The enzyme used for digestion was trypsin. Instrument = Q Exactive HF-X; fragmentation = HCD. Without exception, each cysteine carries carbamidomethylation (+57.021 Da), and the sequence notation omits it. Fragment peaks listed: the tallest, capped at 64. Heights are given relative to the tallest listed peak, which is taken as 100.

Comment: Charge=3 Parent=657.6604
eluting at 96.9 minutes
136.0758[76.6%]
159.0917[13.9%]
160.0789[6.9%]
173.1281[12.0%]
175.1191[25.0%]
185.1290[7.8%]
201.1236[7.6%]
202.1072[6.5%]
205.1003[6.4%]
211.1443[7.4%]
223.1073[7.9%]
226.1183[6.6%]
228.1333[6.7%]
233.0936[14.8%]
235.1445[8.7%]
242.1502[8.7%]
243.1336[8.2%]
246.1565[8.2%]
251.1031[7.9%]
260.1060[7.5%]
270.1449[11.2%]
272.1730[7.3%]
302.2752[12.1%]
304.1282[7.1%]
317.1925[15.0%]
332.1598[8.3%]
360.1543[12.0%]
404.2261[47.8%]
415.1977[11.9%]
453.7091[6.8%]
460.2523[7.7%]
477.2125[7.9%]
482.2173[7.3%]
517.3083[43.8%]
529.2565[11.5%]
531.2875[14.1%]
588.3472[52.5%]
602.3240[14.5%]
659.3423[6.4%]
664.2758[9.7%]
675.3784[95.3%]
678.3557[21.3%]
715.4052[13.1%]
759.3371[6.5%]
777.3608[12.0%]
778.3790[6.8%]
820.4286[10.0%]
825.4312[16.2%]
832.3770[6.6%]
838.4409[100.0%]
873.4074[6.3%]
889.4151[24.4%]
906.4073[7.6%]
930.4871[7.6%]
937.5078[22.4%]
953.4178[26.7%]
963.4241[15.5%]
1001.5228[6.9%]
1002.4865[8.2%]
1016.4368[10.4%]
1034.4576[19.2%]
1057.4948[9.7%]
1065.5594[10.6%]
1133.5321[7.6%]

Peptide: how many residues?
19 residues long.

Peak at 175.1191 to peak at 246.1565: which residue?
The gap equals 71.0374 and corresponds to alanine (A), which has a residue mass of 71.0371.

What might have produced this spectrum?
MTMQTALEGAVYSALSAAR
Probability: 0.99

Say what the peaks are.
[(175.12, "y1"), (246.16, "y2"), (317.19, "y3"), (404.23, "y4"), (517.31, "y5"), (588.35, "y6"), (675.38, "y7"), (838.44, "y8"), (937.51, "y9"), (1065.56, "y11"), (233.09, "b2"), (664.28, "b6"), (777.36, "b7"), (906.41, "b8"), (963.42, "b9"), (1034.46, "b10"), (1133.53, "b11"), (820.43, "y8-H2O"), (460.25, "y9-H2O^2+"), (1016.44, "b10-H2O"), (205.10, "a2"), (173.13, "int LS-CO"), (185.13, "int AL"), (201.12, "int LS"), (223.11, "int YS-CO"), (228.13, "int GAV"), (243.13, "int LE"), (251.10, "int YS"), (260.11, "int MQ"), (136.08, "immonium Y")]

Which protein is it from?
Molecular chaperones HSP70/HSC70, HSP70 superfamily (HSP, D7FNT3), residues 568 to 586.

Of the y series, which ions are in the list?
y1, y2, y3, y4, y5, y6, y7, y8, y9 and y11.